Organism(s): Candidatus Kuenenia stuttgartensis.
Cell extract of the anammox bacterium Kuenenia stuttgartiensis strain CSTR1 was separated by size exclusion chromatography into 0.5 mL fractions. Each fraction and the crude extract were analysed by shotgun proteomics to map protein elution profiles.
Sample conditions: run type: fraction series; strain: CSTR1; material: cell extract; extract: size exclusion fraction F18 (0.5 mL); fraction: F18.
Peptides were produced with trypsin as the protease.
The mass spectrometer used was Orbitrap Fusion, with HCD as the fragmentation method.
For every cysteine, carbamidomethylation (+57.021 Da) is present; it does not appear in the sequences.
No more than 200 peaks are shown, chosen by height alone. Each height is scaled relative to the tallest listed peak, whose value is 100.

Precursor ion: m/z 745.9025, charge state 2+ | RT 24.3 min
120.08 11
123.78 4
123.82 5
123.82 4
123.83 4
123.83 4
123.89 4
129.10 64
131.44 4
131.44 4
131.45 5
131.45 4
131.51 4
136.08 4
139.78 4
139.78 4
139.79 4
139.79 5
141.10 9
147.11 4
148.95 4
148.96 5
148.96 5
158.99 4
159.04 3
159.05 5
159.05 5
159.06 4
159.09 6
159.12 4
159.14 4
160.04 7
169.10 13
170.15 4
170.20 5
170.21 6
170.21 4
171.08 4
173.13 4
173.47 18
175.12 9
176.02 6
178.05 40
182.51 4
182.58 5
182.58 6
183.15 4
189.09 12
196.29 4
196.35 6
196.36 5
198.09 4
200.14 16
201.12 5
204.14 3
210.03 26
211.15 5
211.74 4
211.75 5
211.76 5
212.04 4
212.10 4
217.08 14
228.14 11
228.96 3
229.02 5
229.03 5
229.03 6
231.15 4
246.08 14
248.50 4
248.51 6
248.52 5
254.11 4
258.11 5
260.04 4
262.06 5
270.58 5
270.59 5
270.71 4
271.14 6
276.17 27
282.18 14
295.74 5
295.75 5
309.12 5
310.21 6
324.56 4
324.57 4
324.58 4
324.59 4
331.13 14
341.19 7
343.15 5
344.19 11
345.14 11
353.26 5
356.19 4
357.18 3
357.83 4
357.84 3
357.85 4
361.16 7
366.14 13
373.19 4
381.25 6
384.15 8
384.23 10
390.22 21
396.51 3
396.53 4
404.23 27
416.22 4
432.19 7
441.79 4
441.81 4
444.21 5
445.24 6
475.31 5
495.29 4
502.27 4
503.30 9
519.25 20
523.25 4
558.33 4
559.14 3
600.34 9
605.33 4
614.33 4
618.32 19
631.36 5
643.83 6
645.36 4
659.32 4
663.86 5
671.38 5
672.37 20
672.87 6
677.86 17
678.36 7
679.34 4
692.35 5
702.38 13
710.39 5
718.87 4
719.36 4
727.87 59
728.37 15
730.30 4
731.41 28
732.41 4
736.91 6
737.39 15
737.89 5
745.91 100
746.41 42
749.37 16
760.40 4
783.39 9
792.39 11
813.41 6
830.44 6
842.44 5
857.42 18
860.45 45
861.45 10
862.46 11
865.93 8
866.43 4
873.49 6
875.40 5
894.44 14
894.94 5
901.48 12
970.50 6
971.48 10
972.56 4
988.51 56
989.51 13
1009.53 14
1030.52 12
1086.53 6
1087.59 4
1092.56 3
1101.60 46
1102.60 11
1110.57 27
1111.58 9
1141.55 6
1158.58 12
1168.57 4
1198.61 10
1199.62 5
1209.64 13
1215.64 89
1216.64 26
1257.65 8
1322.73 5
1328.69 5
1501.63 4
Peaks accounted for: 175.12 [y1 +R] | 404.23 [y3 +QT] | 519.25 [y4 +D] | 618.32 [y5 +V] | 731.41 [y6 +L] | 860.45 [y7 +E] | 988.51 [y8 +Q] | 1101.60 [y9 +L] | 672.37 [y11²⁺ +KN] | 276.17 [b2 +FK] | 390.22 [b3 +N] | 503.30 [b4 +L] | 631.36 [b5 +Q] | 760.40 [b6 +E] | 873.49 [b7 +L] | 972.56 [b8 +V] | 1087.59 [b9 +D] | 1215.64 [b10 +Q] | 842.44 [y7-H2O] | 970.50 [y8-H2O] | 971.48 [y8-NH3] | 663.86 [y11-NH3²⁺] | 373.19 [b3-NH3] | 614.33 [b5-NH3] | 1198.61 [b10-NH3] | 475.31 [a4] | 732.41 [a6] | 737.39 [precursor-NH3²⁺] | 745.91 [precursor²⁺] | 345.14 [DQT internal] | 356.19 [NLQ internal] | 444.21 [VDQT internal] | 120.08 [imm. F] | 672.87 [y11²⁺ iso1] | 737.89 [precursor-NH3²⁺ iso1] | 746.41 [precursor²⁺ iso1] | 861.45 [y7 iso1] | 862.46 [y7 iso2] | 989.51 [y8 iso1] | 1102.60 [y9 iso1] | 1199.62 [b10-NH3 iso1] | 1216.64 [b10 iso1]
Sequence: FKNLQELVDQTR
Est. probability: 99%
Modified residues: none
Monoisotopic mass: 1489.7889 Da
Error: +1.0 ppm
Matched intensity: 40%
Bonds covered: 11 of 11
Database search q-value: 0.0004
Taxon: Kuenenia stuttgartiensis
Neutral mass: 1489.790 Da
Residues whose order the peaks leave open: none